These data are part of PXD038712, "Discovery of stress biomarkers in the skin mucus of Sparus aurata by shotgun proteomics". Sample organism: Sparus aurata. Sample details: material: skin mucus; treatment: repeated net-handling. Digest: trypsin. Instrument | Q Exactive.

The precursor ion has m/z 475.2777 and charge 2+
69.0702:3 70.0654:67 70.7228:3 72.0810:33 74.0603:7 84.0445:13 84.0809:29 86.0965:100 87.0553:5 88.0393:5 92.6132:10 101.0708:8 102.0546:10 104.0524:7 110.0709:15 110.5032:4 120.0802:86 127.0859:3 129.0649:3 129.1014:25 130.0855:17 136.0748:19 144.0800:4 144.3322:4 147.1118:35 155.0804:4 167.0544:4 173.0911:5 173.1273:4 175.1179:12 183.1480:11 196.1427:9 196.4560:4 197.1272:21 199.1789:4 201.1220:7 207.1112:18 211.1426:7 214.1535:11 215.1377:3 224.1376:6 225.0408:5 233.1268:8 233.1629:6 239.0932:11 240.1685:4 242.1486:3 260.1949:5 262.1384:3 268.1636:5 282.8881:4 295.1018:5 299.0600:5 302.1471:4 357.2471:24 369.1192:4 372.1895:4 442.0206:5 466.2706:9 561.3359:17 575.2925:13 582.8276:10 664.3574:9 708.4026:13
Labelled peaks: 70.0654: immonium P, 84.0445: immonium Q-17, 84.0809: immonium K-17, 86.0965: immonium L/I, 101.0708: a1, 120.0802: immonium F, 129.1014: y1-18, 130.0855: y1-17, 147.1118: y1, 183.1480: int. PI-28, 211.1426: int. PI, 214.1535: a2, 224.1376: b2-18, 242.1486: b2, 260.1949: y2, 302.1471: int. GFP, 357.2471: y3, 372.1895: b3-17, 466.2706: p-18(2+), 561.3359: y5, 575.2925: b5-18, 708.4026: y6
ID: QLFGFPIK
Match confidence: very strong, 99%
Matched intensity: 62%
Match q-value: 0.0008
Precursor neutral mass: 948.541 Da
Stretches of unproven order: Q1-L2, G4-F5